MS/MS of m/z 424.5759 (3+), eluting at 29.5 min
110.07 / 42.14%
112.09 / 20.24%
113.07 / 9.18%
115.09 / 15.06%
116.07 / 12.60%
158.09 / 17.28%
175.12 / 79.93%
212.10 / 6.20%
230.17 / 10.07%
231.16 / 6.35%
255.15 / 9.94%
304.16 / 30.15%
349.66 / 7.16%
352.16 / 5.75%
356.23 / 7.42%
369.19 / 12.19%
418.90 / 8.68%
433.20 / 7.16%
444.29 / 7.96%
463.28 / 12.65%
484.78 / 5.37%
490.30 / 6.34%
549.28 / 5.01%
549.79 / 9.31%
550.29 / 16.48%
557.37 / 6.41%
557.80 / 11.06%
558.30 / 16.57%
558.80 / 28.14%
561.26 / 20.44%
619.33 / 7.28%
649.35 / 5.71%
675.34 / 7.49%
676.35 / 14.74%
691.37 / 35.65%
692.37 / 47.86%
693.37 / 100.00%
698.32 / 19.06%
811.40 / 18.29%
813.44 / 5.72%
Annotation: 175.12 y1 +R; 304.16 y2 +E; 433.20 y3 +E; 561.26 y4 +Q; 698.32 y5 +H; 349.66 y5++; 811.40 y6 +L; 231.16 b1++ +(+304.21)-R; 356.23 b3++ +LH; 484.78 b5++ +QE; 158.09 y1-NH3; 557.37 b2-NH3; 418.90 prec-NH3+++; 110.07 imm H; 112.09 imm R-NH3
Leading candidate: (+304.21)-RLHQEER
P(correct): 99%
Molecular formula: C47[13C]7H91N17[15N]2O16
Mass error: -0.6 ppm
Protein's organism: Homo sapiens

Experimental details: Material from Homo sapiens was analysed. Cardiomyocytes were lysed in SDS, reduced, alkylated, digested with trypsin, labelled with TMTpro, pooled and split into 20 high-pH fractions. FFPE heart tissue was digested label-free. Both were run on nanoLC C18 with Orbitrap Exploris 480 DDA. The peptides come from proteins digested with trypsin. The instrument was Orbitrap Exploris 480, and the fragmentation method was HCD.